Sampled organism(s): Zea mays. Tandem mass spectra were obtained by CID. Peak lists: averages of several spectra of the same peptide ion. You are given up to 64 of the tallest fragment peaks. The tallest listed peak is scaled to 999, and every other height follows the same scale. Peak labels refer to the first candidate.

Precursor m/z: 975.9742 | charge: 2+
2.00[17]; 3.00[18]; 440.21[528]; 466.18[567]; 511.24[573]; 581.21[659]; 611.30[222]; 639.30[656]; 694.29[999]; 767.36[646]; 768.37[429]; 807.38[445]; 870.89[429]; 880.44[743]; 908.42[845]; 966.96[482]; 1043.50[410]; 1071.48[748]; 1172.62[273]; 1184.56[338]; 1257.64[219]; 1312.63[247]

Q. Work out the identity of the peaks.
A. 466.18 is y3+ +MC[Carbamidomethyl]R; 581.21 is y4+ +D; 694.29 is y5+ +L; 807.38 is y6+ +I; 908.42 is y7+ +T; 1071.48 is y8+ +Y; 1184.56 is y9+ +L; 1312.63 is y10+ +Q; 870.89 is y16++; 440.21 is b5+; 511.24 is b6+ +A; 639.30 is b8+ +GA; 767.36 is b9+ +Q; 880.44 is b10+ +L; 1043.50 is b11+ +Y; 1257.64 is b13+ +TI; 611.30 is a8+; 966.96 is precursor-H2O++; 768.37 is b9+ iso1

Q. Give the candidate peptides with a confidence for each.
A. PIGGDAGAQLYTILDMC[Carbamidomethyl]R
Confidence: firm

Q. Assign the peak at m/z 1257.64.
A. m/z 1257.64: b13+, the first 13 residues (PIGGDAGAQLYTI), charge 1+.

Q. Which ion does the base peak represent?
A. The identity of the m/z 694.29 peak is y5+: the last 5 residues (LDMCR), charge 1+.

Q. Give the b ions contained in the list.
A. b5, b6, b8, b9, b10, b11 and b13.

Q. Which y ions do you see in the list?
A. y3, y4, y5, y6, y7, y8, y9, y10 and y16.